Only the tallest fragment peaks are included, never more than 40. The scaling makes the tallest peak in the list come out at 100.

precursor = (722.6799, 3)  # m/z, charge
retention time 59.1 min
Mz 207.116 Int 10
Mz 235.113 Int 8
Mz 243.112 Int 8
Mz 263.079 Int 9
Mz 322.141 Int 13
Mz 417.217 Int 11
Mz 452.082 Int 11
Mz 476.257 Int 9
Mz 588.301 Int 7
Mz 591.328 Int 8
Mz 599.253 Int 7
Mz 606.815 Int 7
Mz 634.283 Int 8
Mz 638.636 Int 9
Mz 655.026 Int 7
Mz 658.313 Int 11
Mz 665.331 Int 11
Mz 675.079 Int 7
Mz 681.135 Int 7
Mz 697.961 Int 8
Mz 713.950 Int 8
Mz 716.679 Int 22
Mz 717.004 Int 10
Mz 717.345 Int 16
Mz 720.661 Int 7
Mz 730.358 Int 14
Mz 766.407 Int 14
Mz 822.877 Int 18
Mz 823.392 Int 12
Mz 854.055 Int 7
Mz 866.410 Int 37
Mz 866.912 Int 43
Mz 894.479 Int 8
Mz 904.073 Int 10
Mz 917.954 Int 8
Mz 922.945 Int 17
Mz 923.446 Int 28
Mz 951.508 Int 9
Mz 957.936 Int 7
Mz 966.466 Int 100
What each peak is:
y_17(2+) 966.466
y_15(2+) iso1 866.912
y_15(2+) 866.410
y_16(2+) iso1 923.446
parent-H2O(3+) 716.679
y_14(2+) 822.877
y_16(2+) 922.945
parent-NH3(3+) iso1 717.345
b_3 322.141
y_11(2+) 665.331
b_4-H2O 417.217
a_2 207.116
parent-NH3(3+) 717.004
y_8 951.508
y_8(2+) 476.257
y_7 894.479
y_17-NH3(2+) 957.936
Assignment: SFSLSDAESYQGYIDDLKK
Est. probability: 90%
Formula: C96H144N22O35
Precursor error: +0.7 ppm
Cleavages seen: 7 of 18
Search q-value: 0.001
Source protein: Sodium/potassium-transporting ATPase subunit beta-3 (ATP1B3, Q3T0C6)
Protein's organism: Bos taurus
Neutral mass: 2165.018 Da
Specificity: one end was not made by the enzyme
Order not fixed by the main ion series: S1-F2, D6-E8, S9-Q11, Y13-K19

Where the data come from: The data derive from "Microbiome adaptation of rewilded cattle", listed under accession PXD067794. The sample was obtained from Bos taurus. Experimental condition: material: feces; setting: rewilded free-ranging herd, forest and coastal foraging; extract: microbial cell protein, in-gel tryptic digest. The digest was prepared with trypsin. Recorded on timsTOF Pro.